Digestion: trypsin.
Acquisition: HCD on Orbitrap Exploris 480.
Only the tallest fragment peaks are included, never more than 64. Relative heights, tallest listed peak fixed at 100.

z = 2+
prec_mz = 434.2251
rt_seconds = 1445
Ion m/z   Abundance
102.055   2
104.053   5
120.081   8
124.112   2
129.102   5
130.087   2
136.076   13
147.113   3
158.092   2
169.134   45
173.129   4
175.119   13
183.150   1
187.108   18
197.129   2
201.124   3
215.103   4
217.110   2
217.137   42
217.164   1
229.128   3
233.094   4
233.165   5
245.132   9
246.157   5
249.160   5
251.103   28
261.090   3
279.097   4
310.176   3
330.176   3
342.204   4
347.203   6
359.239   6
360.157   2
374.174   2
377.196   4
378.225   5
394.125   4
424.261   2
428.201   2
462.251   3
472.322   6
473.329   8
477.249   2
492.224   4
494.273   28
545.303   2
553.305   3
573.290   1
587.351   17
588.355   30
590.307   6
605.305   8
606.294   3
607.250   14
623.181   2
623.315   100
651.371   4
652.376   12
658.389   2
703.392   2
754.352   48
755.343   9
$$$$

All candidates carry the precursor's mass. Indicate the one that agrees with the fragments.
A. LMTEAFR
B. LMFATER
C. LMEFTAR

Final answer: C, LMEFTAR. In terms of matched b and y ions, the counts are 4 for A, 4 for B and 8 for C.

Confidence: very high
Annotation:
  175.119 y1
  246.157 y2
  347.203 y3
  494.273 y4
  623.315 y5
  754.352 y6
  245.132 b2
  374.174 b3
  158.092 y1-17
  229.128 y2-17
  330.176 y3-17
  477.249 y4-17
  605.305 y5-18
  606.294 y5-17
  217.137 a2
  233.094 internal ME-28
  261.090 internal ME
  102.055 E immonium
  104.053 M immonium
  120.081 F immonium
Probably mixed in: DYDIIAR/2 at m/z 433.22, with b2 279.097, y3 359.239, b3 394.125, y4 472.322, y5 587.351